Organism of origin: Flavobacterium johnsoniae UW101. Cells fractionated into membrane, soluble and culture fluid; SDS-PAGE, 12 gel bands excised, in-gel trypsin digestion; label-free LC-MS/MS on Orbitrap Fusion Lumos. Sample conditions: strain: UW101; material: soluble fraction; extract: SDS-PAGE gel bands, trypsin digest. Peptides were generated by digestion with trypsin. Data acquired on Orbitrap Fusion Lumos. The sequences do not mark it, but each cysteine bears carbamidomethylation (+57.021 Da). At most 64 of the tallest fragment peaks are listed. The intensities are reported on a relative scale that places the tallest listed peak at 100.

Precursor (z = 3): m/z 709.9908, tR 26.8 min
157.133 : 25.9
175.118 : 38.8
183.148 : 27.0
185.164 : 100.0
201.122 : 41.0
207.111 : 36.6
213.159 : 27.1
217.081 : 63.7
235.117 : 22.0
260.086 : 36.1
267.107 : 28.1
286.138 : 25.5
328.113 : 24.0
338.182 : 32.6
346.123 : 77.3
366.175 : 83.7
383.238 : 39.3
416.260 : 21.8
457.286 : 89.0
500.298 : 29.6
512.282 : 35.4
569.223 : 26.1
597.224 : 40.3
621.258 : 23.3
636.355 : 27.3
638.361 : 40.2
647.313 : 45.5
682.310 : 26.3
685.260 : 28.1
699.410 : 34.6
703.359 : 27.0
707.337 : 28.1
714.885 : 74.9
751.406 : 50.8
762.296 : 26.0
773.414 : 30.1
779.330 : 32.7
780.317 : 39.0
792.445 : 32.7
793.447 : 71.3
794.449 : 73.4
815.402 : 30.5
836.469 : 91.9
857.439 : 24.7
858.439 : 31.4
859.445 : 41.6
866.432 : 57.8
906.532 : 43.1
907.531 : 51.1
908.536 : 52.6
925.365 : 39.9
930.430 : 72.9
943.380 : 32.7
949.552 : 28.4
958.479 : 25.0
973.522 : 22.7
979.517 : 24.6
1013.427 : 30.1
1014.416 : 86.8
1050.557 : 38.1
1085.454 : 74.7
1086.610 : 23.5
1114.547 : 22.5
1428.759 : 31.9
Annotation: 383.238 (y_3 +HVK), 512.282 (y_4 +E), 815.402 (y_7 +GM(ox)V), 930.430 (y_8 +D), 1114.547 (y_10 +AL), 366.175 (b_3 +VEH), 780.317 (b_7), 943.380 (b_8 +Y), 1014.416 (b_9 +A), 1085.454 (b_10 +A), 751.406 (y_7-CH4SO), 866.432 (y_8-CH4SO), 979.517 (y_9-CH4SO), 1050.557 (y_10-CH4SO), 762.296 (b_7-H2O), 925.365 (b_8-H2O), 201.122 (a_2), 338.182 (a_3), 286.138 (int. LDG), 328.113 (int. PDN(deam))
Putative peptide: VEHPDN(deam)SYAALDGM(ox)VEHVK
Confidence: 85%
Close rivals: something unlisted 15%
Modified residues: deamidation on N6 and oxidation on M14
Chemical formula: C91H138N24O33S
Calculated mass: 2126.9579 Da
Share of listed intensity explained: 33%
Bond coverage: 9 of 18
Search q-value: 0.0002
Source protein: Serine--tRNA ligase (Fjoh_0847, A5FLP7)
Position in protein: 291-309
Species: Flavobacterium johnsoniae
Neutral mass: 2126.951 Da